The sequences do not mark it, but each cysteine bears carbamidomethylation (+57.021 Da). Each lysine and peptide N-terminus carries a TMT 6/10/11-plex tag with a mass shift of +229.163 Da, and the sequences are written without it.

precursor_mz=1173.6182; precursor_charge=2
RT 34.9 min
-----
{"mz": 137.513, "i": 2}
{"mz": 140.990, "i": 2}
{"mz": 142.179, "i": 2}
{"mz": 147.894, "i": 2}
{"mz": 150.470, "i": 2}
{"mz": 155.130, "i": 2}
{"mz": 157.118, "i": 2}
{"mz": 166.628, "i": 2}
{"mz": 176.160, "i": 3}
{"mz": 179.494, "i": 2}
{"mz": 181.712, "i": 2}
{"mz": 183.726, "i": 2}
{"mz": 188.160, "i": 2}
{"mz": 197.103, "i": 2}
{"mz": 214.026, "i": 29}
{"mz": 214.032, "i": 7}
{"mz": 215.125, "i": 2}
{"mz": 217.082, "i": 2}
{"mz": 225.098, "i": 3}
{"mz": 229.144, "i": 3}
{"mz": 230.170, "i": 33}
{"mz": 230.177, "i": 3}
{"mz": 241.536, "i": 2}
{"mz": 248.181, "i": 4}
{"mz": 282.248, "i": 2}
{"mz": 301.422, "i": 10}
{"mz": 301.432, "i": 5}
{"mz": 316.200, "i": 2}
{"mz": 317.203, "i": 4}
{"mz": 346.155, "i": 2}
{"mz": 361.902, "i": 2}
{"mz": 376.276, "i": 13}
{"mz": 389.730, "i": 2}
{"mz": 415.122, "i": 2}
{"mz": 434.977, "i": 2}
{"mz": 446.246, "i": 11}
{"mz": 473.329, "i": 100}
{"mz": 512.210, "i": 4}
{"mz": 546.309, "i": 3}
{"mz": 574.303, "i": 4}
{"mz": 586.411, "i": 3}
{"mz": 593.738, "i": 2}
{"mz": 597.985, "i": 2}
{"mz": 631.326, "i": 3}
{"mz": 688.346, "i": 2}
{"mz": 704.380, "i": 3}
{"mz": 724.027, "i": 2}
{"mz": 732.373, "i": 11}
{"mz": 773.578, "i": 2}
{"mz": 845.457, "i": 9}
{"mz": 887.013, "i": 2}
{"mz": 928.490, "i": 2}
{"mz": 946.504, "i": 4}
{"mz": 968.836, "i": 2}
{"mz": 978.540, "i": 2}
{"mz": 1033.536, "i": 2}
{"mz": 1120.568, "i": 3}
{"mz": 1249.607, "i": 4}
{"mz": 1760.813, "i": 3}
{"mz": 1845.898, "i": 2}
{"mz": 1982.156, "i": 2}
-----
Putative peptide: SEQGTLTSSESHSEAIPK
Match confidence: confident, 99%
Next best: none close
Modifications: only the fixed ones
Molecular formula: C93[13C]8H166N24[15N]2O37
Precursor mass error: +4.4 ppm
Intensity explained: 64%
Cleavages seen: 13 of 17
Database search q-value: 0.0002
From protein: Disks large-associated protein 4 (Dlgap4, B1AZP2)
Stretches of unproven order: S11-A15
Ion assignments:
197.10 internal SH-CO
217.08 internal SE
225.10 internal SH
230.17 whole tag
317.20 b1+
376.28 y1+
446.25 b2+
473.33 y2+
546.31 a3+
574.30 b3+
586.41 y3+
631.33 b4+
704.38 a5+
732.37 b5+
845.46 b6+
928.49 b7-H2O+
946.50 b7+
1033.54 b8+
1120.57 b9+
1249.61 b10+
1760.81 b15+

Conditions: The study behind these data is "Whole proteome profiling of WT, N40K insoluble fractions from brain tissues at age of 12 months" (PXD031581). Sample origin: Mus musculus. Sample details: run type: fraction series; material: hippocampus; time: 12 months of age; extract: RIPA-insoluble fraction (8 M urea, 2% SDS); tmt mix: wild type and N40K transgenic; fraction: 25. Digestion: trypsin. Mass spectrometer Q Exactive HF, fragmentation HCD.